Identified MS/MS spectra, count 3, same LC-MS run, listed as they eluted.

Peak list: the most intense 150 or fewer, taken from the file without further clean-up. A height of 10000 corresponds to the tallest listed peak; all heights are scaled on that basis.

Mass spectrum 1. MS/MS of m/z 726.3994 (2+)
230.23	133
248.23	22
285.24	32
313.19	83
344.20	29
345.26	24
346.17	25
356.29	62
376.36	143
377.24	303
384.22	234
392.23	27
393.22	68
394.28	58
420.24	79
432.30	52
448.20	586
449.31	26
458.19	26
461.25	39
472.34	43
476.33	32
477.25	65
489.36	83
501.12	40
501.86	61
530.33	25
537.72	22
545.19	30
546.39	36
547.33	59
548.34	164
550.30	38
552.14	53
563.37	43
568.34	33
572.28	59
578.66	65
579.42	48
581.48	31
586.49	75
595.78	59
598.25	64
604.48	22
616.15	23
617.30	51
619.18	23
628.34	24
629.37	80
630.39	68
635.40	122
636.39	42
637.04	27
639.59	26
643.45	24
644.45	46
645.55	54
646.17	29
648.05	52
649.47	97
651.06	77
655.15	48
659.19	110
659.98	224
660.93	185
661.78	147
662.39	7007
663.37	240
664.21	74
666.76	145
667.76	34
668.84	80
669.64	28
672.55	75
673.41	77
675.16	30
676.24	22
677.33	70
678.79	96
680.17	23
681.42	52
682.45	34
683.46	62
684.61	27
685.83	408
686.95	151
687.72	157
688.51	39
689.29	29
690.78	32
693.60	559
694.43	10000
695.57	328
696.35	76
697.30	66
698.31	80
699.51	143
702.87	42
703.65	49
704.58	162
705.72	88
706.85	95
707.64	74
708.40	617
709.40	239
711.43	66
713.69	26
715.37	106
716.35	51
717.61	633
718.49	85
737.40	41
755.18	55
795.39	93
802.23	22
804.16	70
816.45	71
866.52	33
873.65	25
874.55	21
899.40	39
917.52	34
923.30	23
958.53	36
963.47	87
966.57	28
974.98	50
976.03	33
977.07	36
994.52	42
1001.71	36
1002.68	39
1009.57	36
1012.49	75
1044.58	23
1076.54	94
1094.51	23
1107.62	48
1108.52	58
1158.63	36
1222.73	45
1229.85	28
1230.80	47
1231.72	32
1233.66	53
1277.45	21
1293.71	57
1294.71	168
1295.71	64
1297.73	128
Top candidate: [TMT6plex]-NNQETM[Oxidation]IK[TMT6plex]
ID confidence: very likely
Modified residues: a TMT 6/10/11-plex tag on the N-terminus, oxidation on M6 and a TMT 6/10/11-plex tag on K8; Cleavages seen: 0 of 7; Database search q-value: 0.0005; Organism: Homo sapiens
Explained peaks:
- precursor-H2O++, 717.61

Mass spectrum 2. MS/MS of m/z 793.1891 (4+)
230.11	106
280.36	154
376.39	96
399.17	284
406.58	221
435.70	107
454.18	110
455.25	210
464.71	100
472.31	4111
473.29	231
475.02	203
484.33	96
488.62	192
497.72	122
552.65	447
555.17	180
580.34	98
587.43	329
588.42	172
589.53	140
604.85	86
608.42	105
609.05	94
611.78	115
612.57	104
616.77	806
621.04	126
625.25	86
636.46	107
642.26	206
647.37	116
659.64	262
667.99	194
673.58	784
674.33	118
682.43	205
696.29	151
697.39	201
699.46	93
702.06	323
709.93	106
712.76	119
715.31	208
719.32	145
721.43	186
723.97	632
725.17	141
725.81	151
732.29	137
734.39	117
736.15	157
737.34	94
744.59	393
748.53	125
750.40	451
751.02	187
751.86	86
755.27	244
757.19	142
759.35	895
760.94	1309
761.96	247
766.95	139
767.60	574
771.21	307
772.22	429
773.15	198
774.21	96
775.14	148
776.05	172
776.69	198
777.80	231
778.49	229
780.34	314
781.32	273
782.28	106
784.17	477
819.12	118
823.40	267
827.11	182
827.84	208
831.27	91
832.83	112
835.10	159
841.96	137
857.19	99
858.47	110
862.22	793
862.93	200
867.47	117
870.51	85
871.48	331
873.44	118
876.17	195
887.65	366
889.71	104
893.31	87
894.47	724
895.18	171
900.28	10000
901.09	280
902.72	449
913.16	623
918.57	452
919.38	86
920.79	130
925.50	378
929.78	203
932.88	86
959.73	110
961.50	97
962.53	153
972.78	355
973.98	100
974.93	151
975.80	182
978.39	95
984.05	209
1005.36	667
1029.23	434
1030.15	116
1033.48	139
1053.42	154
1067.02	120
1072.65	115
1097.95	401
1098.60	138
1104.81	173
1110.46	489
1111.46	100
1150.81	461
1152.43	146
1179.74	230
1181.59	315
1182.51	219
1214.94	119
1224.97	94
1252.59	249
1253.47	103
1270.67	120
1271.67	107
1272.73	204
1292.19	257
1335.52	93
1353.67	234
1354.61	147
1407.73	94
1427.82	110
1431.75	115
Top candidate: [TMT6plex]-K[TMT6plex]PQYEQLTAAGQGILSRPGEDPSLR
ID confidence: near certain
Modified residues: a TMT 6/10/11-plex tag on the N-terminus and a TMT 6/10/11-plex tag on K1; Cleavages seen: 10 of 24; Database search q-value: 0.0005; Organism: Homo sapiens
Explained peaks:
- y4-NH3, 455.25
- y4, 472.31
- y4 isotope, 473.29
- b6++, 616.77
- b8++, 723.97
- y7-H2O, 755.27
- b9++, 759.35
- b12++, 887.65
- b21+++, 900.28
- y18++, 913.16
- b14++, 972.78
- b15++, 1029.23
- b17++, 1150.81
- y22++, 1179.74

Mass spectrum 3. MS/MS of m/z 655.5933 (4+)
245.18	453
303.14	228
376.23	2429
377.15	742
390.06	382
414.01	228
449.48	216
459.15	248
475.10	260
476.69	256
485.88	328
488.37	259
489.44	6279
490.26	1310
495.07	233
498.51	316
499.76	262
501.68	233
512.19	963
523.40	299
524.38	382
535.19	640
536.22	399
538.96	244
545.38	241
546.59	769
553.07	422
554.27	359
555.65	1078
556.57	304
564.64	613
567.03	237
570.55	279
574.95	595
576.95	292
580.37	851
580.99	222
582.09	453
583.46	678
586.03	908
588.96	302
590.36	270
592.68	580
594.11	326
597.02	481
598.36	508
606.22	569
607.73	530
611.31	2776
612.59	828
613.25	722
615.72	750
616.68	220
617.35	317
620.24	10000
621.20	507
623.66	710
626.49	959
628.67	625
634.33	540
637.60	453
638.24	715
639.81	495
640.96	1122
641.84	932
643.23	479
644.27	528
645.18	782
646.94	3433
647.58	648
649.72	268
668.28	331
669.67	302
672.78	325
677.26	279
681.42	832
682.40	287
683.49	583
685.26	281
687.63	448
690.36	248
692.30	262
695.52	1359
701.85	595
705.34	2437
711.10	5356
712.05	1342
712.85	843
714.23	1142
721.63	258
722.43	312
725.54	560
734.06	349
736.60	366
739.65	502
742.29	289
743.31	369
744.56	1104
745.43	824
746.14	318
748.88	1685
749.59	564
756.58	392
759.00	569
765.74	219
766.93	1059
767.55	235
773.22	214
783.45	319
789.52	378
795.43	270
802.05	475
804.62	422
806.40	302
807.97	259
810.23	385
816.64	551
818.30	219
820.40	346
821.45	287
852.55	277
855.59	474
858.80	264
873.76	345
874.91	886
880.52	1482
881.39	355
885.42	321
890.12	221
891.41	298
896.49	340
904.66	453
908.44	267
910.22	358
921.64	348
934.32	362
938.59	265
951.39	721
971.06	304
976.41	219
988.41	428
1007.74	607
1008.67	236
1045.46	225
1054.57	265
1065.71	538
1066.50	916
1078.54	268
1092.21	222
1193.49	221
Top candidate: [Acetyl]-MESYDVIANQPVVIDNGSGVIK[TMT6plex]
ID confidence: near certain
Modified residues: acetylation on the N-terminus and a TMT 6/10/11-plex tag on K22; Cleavages seen: 10 of 21; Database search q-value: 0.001; Organism: Homo sapiens
Explained peaks:
- b2, 303.14
- y1, 376.23
- y1 isotope, 377.15
- b3, 390.06
- y2, 489.44
- y2 isotope, 490.26
- b5, 668.28
- b12++, 695.52
- y12++, 714.23
- y6, 789.52
- b7, 880.52
- b7 isotope, 881.39
- b8, 951.39
- b20++, 1066.50
- b10, 1193.49

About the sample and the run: The sample analysed here came from Homo sapiens. Sample conditions: fraction: 18. Protein digestion was performed with trypsin. Mass spectrometer: Orbitrap Fusion Lumos. Fragmentation method: CID. Expect fragment mass errors of up to 0.5 m/z.